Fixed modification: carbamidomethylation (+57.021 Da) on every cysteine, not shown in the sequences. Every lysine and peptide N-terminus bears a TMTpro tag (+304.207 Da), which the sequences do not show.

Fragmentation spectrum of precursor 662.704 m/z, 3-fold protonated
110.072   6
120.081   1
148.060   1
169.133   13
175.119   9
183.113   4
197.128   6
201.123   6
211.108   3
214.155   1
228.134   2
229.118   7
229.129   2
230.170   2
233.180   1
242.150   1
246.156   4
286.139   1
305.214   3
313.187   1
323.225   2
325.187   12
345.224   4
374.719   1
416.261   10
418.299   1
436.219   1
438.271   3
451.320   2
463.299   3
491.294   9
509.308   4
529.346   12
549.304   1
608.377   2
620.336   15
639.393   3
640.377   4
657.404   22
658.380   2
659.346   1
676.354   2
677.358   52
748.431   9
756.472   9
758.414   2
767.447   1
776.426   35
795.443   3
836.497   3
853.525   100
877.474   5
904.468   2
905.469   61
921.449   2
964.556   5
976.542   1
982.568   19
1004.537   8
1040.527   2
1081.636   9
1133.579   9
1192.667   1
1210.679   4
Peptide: WEGVEVEPVQLAVAR, probability 0.99
Mods: only the fixed ones | Calculated mass: 1985.0907 Da | Matched intensity: 92% | Observed mass: 1985.090 Da | Order not shown by the fragments: none
Marked peaks: [(169.133, "internal-PV-CO"), (175.119, "y1"), (197.128, "internal-PV"), (201.123, "internal-VE-CO"), (211.108, "internal-VE-H2O"), (214.155, "internal-QL-CO"), (228.134, "internal-VQ"), (229.118, "internal-VE"), (229.129, "y2-NH3"), (242.150, "internal-QL"), (246.156, "y2"), (286.139, "internal-EGV"), (305.214, "intact tag"), (313.187, "internal-QLA"), (325.187, "internal-PVQ"), (345.224, "y3"), (416.261, "y4"), (438.271, "internal-PVQL"), (463.299, "a1"), (491.294, "b1"), (509.308, "internal-PVQLA"), (529.346, "y5"), (608.377, "internal-PVQLAV"), (620.336, "b2"), (640.377, "y6-NH3"), (657.404, "y6"), (659.346, "b3-H2O"), (677.358, "b3"), (748.431, "a4"), (756.472, "y7"), (758.414, "b4-H2O"), (776.426, "b4"), (836.497, "y8-NH3"), (853.525, "y8"), (877.474, "a5"), (905.469, "b5"), (964.556, "y9-H2O"), (976.542, "a6"), (982.568, "y9"), (1004.537, "b6"), (1081.636, "y10"), (1133.579, "b7"), (1192.667, "y11-H2O"), (1210.679, "y11")]

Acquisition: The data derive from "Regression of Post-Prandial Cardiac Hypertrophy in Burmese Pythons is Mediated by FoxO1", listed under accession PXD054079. Sample origin: Python bivittatus. The sample: material: heart ventricle tissue; mixed: pooled feeding timepoints (TMT multiplex). Digestion enzyme: trypsin. Spectra from Q Exactive HF-X. Note that fragments of known charge are reported as if singly charged.